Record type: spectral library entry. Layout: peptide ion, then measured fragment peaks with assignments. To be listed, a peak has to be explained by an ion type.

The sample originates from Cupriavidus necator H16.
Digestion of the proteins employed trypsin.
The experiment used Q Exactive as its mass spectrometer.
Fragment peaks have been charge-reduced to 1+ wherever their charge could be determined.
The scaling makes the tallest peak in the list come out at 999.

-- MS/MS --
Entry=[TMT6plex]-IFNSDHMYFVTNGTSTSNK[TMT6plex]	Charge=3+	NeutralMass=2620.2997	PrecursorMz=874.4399
{1384.658, 121} <b9>
{1356.665, 78} <a9>
{1237.592, 330} <b8>
{1138.594, 134} <y9>
{1074.529, 457} <b7>
{1046.533, 93} <a7>
{1037.545, 69} <y8>
{943.488, 999} <b6>
{923.501, 93} <y7>
{915.492, 298} <a6>
{866.481, 30} <y6>
{806.427, 418} <b5>
{765.432, 95} <y5>
{691.399, 29} <b4>
{678.402, 67} <y4>
{577.353, 84} <y3>
{490.322, 74} <b2>
{376.277, 135} <y1>
{343.256, 43} <b1>
{230.172, 297} <whole tag>
{136.076, 64} <Y immonium>
{120.082, 50} <F immonium>
{110.072, 368} <H immonium>
{104.054, 30} <M immonium>
Estimated confidence: 99%

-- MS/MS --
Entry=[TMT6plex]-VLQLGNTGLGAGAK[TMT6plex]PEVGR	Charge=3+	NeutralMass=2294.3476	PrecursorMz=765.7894
{2295.366, 999} <parent>
{1967.136, 72} <y18>
{1739.061, 46} <b14>
{1725.989, 56} <y16>
{1340.786, 47} <y12>
{1170.683, 134} <y10>
{1042.622, 62} <y8>
{1012.598, 60} <b8>
{683.468, 51} <b4>
{570.383, 119} <b3>
{557.304, 70} <y5>
{442.325, 69} <b2>
{331.210, 59} <y3>
{329.241, 137} <b1>
{301.246, 93} <a1>
{230.172, 466} <whole tag>
{175.120, 165} <y1>
{158.093, 35} <y1-NH3>
{112.088, 35} <R-NH3 immonium>
{101.072, 31} <Q immonium>
Estimated confidence: 99%

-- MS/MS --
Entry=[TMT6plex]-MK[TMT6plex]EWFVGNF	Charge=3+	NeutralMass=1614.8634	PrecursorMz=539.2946
{1336.754, 125} <b7>
{1279.734, 100} <b6>
{1251.738, 87} <a6>
{1180.665, 668} <b5>
{1152.670, 670} <a5>
{1033.597, 807} <b4>
{1005.601, 510} <a4>
{847.516, 741} <b3>
{819.521, 191} <a3>
{718.473, 74} <b2>
{263.104, 46} <y2-NH3>
{230.172, 206} <whole tag>
{172.072, 45} <internal GN>
{166.087, 186} <y1>
{159.093, 74} <W immonium>
{120.082, 999} <F immonium>
Estimated confidence: 99%

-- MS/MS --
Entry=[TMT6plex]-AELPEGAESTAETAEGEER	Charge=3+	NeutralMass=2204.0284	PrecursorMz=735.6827
{1179.514, 109} <y11>
{1092.483, 108} <y10>
{1026.534, 166} <b8>
{991.436, 270} <y9>
{920.398, 307} <y8>
{902.388, 84} <y8-H2O>
{897.492, 435} <b7>
{869.495, 74} <a7>
{826.454, 929} <b6>
{791.356, 340} <y7>
{769.432, 492} <b5>
{690.308, 195} <y6>
{640.391, 230} <b4>
{619.270, 155} <y5>
{543.337, 999} <b3>
{515.342, 158} <a3>
{490.228, 276} <y4>
{430.252, 407} <b2>
{304.164, 227} <y2>
{301.209, 121} <b1>
{284.126, 234} <internal PEG>
{258.111, 98} <internal EGA>
{230.172, 488} <whole tag>
{227.104, 140} <internal PE>
{201.088, 150} <internal AE>
{175.120, 273} <y1>
{173.093, 120} <internal TA>
{145.098, 65} <internal TA-CO>
{102.056, 230} <E immonium>
Estimated confidence: 99%